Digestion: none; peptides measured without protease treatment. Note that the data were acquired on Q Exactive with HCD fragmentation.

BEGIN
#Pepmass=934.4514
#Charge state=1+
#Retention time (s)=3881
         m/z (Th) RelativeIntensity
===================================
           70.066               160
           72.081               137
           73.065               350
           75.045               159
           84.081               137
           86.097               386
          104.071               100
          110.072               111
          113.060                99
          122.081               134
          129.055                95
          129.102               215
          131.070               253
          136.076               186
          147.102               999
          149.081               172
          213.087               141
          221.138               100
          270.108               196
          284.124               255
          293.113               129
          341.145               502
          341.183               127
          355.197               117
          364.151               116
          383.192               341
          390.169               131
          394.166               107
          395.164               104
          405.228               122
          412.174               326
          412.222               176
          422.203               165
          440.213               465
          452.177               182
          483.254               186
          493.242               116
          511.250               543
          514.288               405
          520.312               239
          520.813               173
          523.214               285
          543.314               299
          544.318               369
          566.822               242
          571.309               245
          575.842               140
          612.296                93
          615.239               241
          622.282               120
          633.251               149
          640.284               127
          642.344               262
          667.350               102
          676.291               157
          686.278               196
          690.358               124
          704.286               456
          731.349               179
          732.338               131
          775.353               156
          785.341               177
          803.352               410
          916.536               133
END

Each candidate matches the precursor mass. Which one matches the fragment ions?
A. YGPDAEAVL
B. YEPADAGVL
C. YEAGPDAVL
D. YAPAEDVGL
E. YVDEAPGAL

Which one? C, YEAGPDAVL. In terms of matched b and y ions, the counts are 3 for A, 5 for B, 8 for C, 1 for D and 1 for E.

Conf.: high, 99%
Fragment assignments: Imm-P (70.07), Imm-V (72.08), Imm-L/I (86.10), Imm-Y (136.08), int GPD (270.11), int PDA (284.12), b_2+ (293.11), int AGPD (341.15), b_3+ (364.15), int PDAV (383.19), y_5+ (514.29), y_6+ (571.31), b_6-H2O+ (615.24), b_6+ (633.25), y_7+ (642.34), a_7+ (676.29), b_7-H2O+ (686.28), b_7+ (704.29), b_8-H2O+ (785.34), b_8+ (803.35)